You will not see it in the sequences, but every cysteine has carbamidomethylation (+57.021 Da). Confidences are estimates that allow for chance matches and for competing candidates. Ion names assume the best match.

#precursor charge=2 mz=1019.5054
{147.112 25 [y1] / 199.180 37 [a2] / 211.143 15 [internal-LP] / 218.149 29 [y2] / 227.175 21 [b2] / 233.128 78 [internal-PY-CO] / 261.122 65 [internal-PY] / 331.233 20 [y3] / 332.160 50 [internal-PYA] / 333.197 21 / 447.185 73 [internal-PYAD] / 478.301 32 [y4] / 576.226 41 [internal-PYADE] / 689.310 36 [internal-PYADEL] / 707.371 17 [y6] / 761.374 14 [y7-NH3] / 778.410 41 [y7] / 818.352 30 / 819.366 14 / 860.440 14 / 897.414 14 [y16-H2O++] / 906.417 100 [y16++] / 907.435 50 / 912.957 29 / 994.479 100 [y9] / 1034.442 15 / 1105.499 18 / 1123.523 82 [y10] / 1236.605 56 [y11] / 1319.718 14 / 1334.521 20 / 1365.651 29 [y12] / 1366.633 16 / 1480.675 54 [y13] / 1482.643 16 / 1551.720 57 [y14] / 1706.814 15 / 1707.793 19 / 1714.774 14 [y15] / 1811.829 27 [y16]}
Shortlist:
#1 LLPYADELESEANDFLAK, probability 99%
Mods: none
Chemical formula: C92H140N20O32
Matched intensity: 79%
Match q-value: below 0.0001
Protein's organism: Nasonia vitripennis
Precursor neutral mass: 2036.996 Da
Order not shown by the fragments: S10-E11, N13-D14

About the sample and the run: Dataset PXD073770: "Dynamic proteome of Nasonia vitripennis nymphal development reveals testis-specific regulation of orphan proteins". The biological material was derived from Nasonia vitripennis. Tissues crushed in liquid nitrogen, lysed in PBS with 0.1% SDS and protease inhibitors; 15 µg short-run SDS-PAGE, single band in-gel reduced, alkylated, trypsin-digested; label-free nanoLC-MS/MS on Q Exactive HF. enzyme=trypsin. The mass spectrometer was Q Exactive HF.